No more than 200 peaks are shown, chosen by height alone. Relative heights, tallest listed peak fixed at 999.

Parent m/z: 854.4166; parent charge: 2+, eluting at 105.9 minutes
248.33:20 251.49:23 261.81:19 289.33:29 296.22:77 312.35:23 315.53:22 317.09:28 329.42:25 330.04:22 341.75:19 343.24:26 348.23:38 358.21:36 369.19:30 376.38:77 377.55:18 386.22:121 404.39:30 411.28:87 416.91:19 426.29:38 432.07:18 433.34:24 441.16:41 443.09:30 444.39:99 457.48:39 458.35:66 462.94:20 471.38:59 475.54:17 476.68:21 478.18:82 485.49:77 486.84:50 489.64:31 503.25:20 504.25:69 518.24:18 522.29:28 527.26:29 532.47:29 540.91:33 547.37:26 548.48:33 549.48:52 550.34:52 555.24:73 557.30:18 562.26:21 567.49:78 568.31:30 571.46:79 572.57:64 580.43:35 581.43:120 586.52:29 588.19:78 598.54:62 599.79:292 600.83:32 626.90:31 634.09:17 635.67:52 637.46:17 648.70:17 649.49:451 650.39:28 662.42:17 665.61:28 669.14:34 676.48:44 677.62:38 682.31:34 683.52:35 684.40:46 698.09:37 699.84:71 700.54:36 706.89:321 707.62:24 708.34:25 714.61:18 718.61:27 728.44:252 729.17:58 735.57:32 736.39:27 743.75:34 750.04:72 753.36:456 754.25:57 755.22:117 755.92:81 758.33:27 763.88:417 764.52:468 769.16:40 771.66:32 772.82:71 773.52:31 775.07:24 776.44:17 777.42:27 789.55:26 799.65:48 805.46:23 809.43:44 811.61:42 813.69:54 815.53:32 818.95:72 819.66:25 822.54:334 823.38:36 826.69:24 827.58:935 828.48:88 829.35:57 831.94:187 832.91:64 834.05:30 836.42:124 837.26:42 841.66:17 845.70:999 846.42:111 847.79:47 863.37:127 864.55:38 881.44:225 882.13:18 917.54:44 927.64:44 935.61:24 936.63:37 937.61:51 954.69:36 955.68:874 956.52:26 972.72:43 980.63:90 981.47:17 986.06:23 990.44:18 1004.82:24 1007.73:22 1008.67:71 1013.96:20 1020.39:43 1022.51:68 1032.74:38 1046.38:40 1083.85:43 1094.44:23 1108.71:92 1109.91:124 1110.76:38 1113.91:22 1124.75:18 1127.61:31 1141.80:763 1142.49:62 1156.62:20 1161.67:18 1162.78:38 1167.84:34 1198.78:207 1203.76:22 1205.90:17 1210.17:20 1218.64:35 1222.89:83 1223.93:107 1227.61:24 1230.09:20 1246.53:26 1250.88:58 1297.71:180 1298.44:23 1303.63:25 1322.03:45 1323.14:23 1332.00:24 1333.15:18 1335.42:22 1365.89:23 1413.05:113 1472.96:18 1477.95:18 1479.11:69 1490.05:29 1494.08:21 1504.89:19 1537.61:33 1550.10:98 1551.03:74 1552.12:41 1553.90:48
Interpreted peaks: y2 +NY at 296.22 | y3 +D at 411.28 | y6 +WGV at 753.36 | y7 +Q at 881.44 | y8 +V at 980.63 | y9 +F at 1127.61 | b1 +[TMT6plex]-V at 329.42 | b2 +D at 444.39 | b3 +H at 581.43 | b4 +F at 728.44 | b5 +V at 827.58 | b6 +Q at 955.68 | b7 +W at 1141.80 | b8 +G at 1198.78 | b9 +V at 1297.71 | b9(2+) at 649.49 | b10 +D at 1413.05 | b10(2+) at 706.89 | b11(2+) +N at 763.88 | y7-H2O at 863.37 | b2-H2O at 426.29 | b6-H2O at 937.61 | a4 at 700.54 | a5 at 799.65 | parent-H2O(2+) at 845.70 | y6 13C at 754.25 | b5 13C at 828.48 | b6 13C at 956.52 | y8 13C at 981.47
Top candidate: [TMT6plex]-VDHFVQWGVDNY (prob. 99%)
Chemical formula: C77[13C]4H111N18[15N]O22
Error: -4.0 ppm
Cleavages seen: 11 of 11
Order not fixed by the main ion series: none

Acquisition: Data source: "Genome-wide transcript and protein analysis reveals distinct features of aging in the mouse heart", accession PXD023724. The biological material was derived from Mus musculus. Whole hearts lysed in SDS buffer, reduced/alkylated, methanol/chloroform precipitated, Lys-C/trypsin digested, TMT 10-plex labelled, basic reversed-phase fractionated into 24 fractions, LC-MS/MS on Orbitrap Fusion. Experimental condition: strain: Diversity Outbred; material: heart; mixed in run: 10 mice of ages 6, 12 and 18 months, both sexes. The digesting enzyme was trypsin. The mass spectrometer used was Orbitrap Fusion, with CID as the fragmentation method. Fragments were measured at unit resolution, so match them within 0.5 m/z.